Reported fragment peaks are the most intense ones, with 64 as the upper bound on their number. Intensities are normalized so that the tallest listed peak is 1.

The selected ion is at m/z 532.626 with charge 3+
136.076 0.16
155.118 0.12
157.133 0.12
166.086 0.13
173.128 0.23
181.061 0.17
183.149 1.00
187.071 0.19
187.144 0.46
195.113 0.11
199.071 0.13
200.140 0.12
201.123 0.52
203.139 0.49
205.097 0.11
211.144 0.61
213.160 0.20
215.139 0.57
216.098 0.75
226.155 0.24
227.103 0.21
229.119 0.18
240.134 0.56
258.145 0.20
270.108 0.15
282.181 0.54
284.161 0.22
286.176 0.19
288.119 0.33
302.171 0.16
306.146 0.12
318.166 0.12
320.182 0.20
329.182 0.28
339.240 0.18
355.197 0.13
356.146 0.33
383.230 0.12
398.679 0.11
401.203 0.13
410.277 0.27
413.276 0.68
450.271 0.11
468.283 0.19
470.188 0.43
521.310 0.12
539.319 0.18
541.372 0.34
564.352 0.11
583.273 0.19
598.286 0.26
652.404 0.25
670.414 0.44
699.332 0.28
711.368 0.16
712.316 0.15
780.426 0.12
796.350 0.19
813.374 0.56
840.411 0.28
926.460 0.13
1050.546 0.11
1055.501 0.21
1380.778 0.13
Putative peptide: SQKPEENIEKPIAL
Estimated confidence: 0.99
Could also be: none
PTMs: none; Chemical formula: C70H118N18O24; Calculated monoisotopic mass: 1594.8566 Da; Bond coverage: 7 of 13; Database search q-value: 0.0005; From protein: Myb-binding protein 1A-like protein (CELE_R02F2.7, Q21649); Specificity: one end was not made by the enzyme; Order taken from the database: S1-Q2, K3-E6, P11-I12, A13-L14
Interpreted peaks:
y2	203.139
y4	413.276
y5	541.372
y6	670.414
y12	1380.778
b2	216.098
b6	699.332
b7	813.374
b8	926.460
b9	1055.501
y6-H2O	652.404
b2-NH3	199.071
b7-NH3	796.350
b7-NH3++	398.679
internal PIA	282.181
internal KPI	339.240
internal KPE	355.197
internal PEE	356.146
internal KPIA	410.277
internal IEKP	468.283
internal PEEN	470.188
internal PEENI	583.273
internal PEENIE	712.316

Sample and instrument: Source species: Caenorhabditis elegans. Experimental condition: strain: syp-4::ha(ie29); gfp::cosa-1(meIs8); genotype: HA-tagged SYP-4, GFP-tagged COSA-1; material: meiotic nuclei from germline; time: young adult (48 hours after L1); medium: peptone-enriched nematode growth medium with E. coli OP50; treatment: bait: anti-HA antibody (SYP-4::HA); extract: anti-HA immunoprecipitation, in-gel digestion. Enzyme: chymotrypsin.